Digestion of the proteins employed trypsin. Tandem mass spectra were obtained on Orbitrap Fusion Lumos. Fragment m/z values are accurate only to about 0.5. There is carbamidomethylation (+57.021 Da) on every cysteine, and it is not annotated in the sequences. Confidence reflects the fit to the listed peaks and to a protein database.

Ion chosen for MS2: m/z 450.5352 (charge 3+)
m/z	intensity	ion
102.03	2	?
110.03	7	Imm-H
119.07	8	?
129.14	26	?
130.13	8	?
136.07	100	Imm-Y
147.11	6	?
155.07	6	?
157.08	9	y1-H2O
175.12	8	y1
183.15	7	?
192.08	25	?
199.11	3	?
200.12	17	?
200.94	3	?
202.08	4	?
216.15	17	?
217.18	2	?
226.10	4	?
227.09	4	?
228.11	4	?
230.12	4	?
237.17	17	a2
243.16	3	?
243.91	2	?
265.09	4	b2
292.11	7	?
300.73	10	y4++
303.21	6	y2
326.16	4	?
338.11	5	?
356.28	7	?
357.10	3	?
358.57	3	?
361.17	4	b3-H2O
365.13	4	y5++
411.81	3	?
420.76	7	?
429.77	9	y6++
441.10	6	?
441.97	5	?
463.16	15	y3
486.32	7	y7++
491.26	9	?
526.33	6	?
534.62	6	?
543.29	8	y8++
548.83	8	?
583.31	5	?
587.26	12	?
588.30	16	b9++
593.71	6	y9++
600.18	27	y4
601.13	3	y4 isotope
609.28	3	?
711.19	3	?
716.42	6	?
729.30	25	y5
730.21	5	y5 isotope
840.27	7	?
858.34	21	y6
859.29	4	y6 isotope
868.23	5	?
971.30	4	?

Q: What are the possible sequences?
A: {"YTNLEEHCQR": "99%"}